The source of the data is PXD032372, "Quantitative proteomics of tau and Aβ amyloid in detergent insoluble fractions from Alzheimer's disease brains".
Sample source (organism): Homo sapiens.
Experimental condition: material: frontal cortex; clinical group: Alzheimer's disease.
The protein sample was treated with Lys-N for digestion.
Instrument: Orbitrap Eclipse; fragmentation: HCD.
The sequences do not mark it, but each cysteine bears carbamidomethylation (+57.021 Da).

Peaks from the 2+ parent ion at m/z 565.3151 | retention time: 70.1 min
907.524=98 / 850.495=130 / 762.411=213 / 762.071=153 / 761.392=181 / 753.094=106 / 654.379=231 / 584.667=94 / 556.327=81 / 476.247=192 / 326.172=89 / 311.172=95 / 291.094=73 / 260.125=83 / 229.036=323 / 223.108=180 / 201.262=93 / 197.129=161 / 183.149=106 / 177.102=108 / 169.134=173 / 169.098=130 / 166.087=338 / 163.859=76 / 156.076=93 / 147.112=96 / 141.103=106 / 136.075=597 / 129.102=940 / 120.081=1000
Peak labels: 166.087 -> y1+ +F, 223.108 -> y2+ +G, 476.247 -> y5+ +PVG, 654.379 -> b6+, 850.495 -> b8+ +PV, 907.524 -> b9+ +G, 311.172 -> PVGG internal, 326.172 -> PVE internal, 120.081 -> Imm-F
Best candidate: KTPVEVPVGGF
Probability correct: 90%
PTMs: none
Molecular formula: C53H84N12O15
Backbone bonds with an ion: 4 of 10
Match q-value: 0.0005
Protein match: Plectin (PLEC, Q15149)
Position in protein: 3373-3383
Organism: Homo sapiens
Measured neutral mass: 1128.616 Da
Order taken from the database: K1-V6, P7-V8